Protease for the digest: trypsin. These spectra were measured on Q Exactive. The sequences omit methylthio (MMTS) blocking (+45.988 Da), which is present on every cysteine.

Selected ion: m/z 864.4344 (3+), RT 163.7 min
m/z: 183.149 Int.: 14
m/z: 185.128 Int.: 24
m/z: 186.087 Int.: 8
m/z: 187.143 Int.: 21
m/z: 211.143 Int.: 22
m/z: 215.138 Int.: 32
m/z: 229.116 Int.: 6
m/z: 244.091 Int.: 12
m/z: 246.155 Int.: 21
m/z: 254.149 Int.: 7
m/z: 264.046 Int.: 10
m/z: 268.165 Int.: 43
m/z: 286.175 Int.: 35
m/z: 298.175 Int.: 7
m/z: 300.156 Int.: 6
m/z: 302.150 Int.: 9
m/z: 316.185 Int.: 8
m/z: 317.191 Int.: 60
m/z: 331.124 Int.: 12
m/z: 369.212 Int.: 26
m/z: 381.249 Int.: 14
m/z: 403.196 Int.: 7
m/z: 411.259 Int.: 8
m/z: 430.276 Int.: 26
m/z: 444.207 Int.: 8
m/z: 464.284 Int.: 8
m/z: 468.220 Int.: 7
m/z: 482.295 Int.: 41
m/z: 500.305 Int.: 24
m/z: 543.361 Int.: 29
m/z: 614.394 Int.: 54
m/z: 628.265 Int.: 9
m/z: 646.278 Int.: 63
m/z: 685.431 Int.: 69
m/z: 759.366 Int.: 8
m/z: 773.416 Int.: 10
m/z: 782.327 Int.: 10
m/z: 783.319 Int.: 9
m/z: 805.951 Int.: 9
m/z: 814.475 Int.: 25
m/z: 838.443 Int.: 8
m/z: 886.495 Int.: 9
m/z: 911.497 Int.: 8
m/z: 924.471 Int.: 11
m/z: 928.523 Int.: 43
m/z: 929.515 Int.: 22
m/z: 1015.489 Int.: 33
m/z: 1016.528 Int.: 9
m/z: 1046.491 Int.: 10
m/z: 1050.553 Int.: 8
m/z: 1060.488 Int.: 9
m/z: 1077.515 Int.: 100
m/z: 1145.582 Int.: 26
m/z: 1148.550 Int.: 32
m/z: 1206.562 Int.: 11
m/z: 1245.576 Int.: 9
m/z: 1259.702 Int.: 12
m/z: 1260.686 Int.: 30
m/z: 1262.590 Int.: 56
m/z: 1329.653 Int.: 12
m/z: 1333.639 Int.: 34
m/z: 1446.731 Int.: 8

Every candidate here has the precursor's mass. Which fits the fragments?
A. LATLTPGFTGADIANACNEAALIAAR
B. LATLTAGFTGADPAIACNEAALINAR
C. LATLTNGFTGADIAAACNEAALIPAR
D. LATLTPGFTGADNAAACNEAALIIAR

Chosen: A (LATLTPGFTGADIANACNEAALIAAR).

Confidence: 0.99
Assigned peaks: 246.155 -> y2 | 317.191 -> y3 | 430.276 -> y4 | 543.361 -> y5 | 614.394 -> y6 | 685.431 -> y7 | 814.475 -> y8 | 928.523 -> y9 | 1077.515 -> y10 | 1148.550 -> y11 | 1262.590 -> y12 | 1333.639 -> y13 | 1446.731 -> y14 | 1046.491 -> y21++ | 185.128 -> b2 | 286.175 -> b3 | 500.305 -> b5 | 1145.582 -> b12 | 911.497 -> y9-NH3 | 1060.488 -> y10-NH3 | 1245.576 -> y12-NH3 | 268.165 -> b3-H2O | 381.249 -> b4-H2O | 482.295 -> b5-H2O | 186.087 -> AN internal | 187.143 -> TL-CO internal | 215.138 -> TL internal | 229.116 -> DI internal | 244.091 -> NE internal | 264.046 -> CN internal | 298.175 -> TLT-H2O internal | 300.156 -> ADI internal | 302.150 -> PGF internal | 316.185 -> TLT internal | 369.212 -> LTPG internal | 403.196 -> TPGF internal